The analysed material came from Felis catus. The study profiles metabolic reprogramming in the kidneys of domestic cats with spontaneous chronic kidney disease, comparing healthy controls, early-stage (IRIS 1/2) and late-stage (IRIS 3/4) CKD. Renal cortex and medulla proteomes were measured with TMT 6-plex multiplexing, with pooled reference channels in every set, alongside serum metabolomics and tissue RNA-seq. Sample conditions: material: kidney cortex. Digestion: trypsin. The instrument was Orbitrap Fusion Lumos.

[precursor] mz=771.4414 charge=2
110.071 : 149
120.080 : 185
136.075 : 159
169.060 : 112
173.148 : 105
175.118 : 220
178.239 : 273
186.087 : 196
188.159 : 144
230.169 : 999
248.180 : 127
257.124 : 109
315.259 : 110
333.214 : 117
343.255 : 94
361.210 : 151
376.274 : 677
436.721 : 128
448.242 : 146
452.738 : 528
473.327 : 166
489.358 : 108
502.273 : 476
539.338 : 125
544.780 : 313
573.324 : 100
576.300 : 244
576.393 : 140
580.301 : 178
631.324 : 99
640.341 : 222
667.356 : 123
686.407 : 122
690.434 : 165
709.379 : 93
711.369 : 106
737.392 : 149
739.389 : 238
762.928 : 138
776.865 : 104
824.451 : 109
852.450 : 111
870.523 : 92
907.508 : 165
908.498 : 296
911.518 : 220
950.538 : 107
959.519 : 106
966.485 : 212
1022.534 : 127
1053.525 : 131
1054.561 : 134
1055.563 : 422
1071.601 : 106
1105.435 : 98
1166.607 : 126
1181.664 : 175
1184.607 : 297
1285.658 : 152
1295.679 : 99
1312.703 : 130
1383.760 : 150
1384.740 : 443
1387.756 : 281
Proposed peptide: [+229.1629]-MSQYLNSLK[+229.1629] (99%)
Molecular formula: C63[13C]8H118N14[15N]2O19S
Theoretical neutral mass: 1540.8689 Da
Mass error: -0.4 ppm
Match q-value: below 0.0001
Protein: NADH-cytochrome b5 reductase (CYB5R1, A0ABI7XJ57)
Organism: Felis catus
Order taken from the database: Y4-L5
Fragment matches: {"136.08": "immonium Y", "230.17": "tag ion", "333.21": "a(1)", "361.21": "b(1)", "376.27": "y(1)", "448.24": "b(2)", "489.36": "y(2)", "576.30": "b(3)", "576.39": "y(3)", "690.43": "y(4)", "762.93": "parent-NH3++", "824.45": "a(5)", "852.45": "b(5)", "966.49": "b(6)", "1053.53": "b(7)", "1166.61": "b(8)", "1181.66": "y(8)"}